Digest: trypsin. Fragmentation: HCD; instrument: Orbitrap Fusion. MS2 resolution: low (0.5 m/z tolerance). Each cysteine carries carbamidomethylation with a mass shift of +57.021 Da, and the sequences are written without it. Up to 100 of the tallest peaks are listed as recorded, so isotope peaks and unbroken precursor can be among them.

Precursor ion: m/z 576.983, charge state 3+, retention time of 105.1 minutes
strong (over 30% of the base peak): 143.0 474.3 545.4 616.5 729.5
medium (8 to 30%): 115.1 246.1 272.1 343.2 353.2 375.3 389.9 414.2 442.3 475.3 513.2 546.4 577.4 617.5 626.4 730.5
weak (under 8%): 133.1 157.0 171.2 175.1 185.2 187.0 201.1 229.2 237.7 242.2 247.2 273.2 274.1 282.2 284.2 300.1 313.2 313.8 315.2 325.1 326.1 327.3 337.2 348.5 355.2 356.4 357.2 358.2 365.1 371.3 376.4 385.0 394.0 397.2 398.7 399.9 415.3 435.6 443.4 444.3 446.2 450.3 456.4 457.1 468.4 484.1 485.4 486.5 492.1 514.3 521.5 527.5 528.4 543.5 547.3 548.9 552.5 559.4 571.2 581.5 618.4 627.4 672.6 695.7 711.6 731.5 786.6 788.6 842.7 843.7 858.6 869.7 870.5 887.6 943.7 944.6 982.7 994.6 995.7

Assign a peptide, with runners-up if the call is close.
1. AAEAVALCTLLAAVEAR	almost certain, 99%

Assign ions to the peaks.
y1 (175.1); y2 (246.1); y3 (375.3); y4 (474.3); y5 (545.4); y6 (616.5); y7 (729.5); y9 (943.7); b2 (143.0); b3 (272.1); b4 (343.2); b5 (442.3); b6 (513.2); b7 (626.4); b9 (887.6); y3-H2O (357.2); a2 (115.1); a5 (414.2); y3 13C (376.4); b5 13C (443.4); y4 13C (475.3); b6 13C (514.3); y5 13C (546.4); y6 13C (617.5); b7 13C (627.4); y7 13C (730.5); y9 13C (944.6)

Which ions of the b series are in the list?
b2, b3, b4, b5, b6, b7 and b9.

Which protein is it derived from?
Aminotransferase class I/II-fold pyridoxal phosphate-dependent enzyme (KEC54_03685, A0AAX3WJD6), residues 406 to 422; number of other genes with the same peptide: 2.

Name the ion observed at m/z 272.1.
At m/z 272.1 the ion is b3, which denotes the first 3 residues (AAE), charge 1+.

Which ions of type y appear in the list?
y1, y2, y3, y4, y5, y6, y7 and y9.